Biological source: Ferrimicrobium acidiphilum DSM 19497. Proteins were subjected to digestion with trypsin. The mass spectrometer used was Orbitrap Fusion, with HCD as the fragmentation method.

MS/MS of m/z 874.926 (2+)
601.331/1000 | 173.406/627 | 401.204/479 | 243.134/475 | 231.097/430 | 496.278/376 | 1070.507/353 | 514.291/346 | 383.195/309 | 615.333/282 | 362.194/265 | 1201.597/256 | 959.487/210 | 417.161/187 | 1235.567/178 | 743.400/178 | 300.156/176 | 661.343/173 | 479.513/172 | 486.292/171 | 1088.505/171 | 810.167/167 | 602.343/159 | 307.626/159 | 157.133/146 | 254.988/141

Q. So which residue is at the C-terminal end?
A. It is leucine or isoleucine (L/I).

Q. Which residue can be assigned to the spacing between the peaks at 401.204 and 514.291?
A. The gap is 113.087, which matches leucine or isoleucine (L/I), residue mass 113.084.

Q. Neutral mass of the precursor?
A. The m/z less the proton mass (1.00728), all multiplied by 2, is 1747.837 Da.

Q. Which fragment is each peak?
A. 362.194 = y3, 661.343 = y6, 1235.567 = y11, 300.156 = b3, 401.204 = b4, 514.291 = b5, 615.333 = b6, 743.400 = b7, 1088.505 = b10, 1201.597 = b11, 243.134 = y2-H2O, 383.195 = b4-H2O, 496.278 = b5-H2O, 1070.507 = b10-H2O, 157.133 = a2, 486.292 = a5, 231.097 = internal ET, 417.161 = internal GETE

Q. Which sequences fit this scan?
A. ALDTITQESELGETEL (almost certain, 99%)